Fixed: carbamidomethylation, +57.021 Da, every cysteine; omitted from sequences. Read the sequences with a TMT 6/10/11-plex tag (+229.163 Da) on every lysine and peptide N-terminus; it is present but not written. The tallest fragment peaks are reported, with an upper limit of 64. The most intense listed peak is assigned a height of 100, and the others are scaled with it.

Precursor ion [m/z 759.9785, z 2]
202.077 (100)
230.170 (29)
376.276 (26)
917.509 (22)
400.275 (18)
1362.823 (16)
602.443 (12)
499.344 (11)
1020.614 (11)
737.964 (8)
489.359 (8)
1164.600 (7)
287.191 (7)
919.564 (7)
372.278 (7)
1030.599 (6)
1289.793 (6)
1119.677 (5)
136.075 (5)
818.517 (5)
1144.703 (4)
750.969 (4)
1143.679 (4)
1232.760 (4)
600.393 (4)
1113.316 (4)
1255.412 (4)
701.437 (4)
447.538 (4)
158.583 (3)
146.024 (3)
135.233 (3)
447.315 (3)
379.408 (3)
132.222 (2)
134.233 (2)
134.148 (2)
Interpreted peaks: 376.276 [y_1 +K]; 489.359 [y_2 +L]; 602.443 [y_3 +I]; 818.517 [y_5 +TD]; 919.564 [y_6 +T]; 1020.614 [y_7 +T]; 1119.677 [y_8 +V]; 1232.760 [y_9 +I]; 287.191 [b_1 +G]; 400.275 [b_2 +I]; 499.344 [b_3 +V]; 600.393 [b_4 +T]; 701.437 [b_5 +T]; 917.509 [b_7 +TD]; 1030.599 [b_8 +I]; 1143.679 [b_9 +L]; 372.278 [a_2]; 750.969 [precursor-H2O++]; 230.170 [whole tag]
Candidate: GIVTTTDILK
Confidence: almost certain, 99%
Modifications: only the fixed ones; Explained intensity: 52%; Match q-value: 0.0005; Observed mass: 1517.942 Da

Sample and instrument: Species sampled: Chryseobacterium sp. P567. Sample conditions: strain: WX1; material: cells; time: 24 h; medium: doxycycline degradation medium. Proteins were proteolysed with trypsin. How were the spectra acquired? On Orbitrap Exploris 480, using HCD.